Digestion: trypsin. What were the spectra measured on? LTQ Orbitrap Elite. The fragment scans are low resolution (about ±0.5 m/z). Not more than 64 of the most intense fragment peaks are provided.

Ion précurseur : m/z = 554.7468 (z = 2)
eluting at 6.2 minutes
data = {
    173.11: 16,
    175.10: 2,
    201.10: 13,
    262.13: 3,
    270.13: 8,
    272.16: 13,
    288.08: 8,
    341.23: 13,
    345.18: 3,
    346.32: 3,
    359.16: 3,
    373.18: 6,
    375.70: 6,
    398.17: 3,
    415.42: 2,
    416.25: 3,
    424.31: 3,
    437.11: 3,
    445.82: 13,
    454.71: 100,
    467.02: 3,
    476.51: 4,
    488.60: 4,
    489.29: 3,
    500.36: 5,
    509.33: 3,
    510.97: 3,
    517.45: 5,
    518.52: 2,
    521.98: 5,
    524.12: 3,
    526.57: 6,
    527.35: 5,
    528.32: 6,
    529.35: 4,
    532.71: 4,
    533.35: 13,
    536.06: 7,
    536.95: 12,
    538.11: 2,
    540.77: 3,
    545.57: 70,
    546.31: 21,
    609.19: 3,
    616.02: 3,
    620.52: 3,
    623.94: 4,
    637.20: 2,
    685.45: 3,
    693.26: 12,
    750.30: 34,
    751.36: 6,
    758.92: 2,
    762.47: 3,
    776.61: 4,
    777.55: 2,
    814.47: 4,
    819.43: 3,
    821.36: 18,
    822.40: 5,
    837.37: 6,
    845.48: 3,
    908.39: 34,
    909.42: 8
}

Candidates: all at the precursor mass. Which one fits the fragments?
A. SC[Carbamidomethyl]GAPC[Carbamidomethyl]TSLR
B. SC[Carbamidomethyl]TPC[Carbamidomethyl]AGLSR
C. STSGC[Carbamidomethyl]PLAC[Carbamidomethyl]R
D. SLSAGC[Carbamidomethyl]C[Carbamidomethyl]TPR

Candidate D.

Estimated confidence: 0.99
Ion assignments:
  173.11 a2
  175.10 y1
  201.10 b2
  270.13 b3-H2O
  272.16 y2
  288.08 b3
  341.23 b4-H2O
  359.16 b4
  373.18 y3
  398.17 b5-H2O
  416.25 b5
  445.82 y8-H2O²⁺
  454.71 y8²⁺
  533.35 y4
  545.57 prec-H2O²⁺
  693.26 y5
  750.30 y6
  751.36 y6+i
  821.36 y7
  822.40 y7+i
  837.37 b8
  908.39 y8
  909.42 y8+i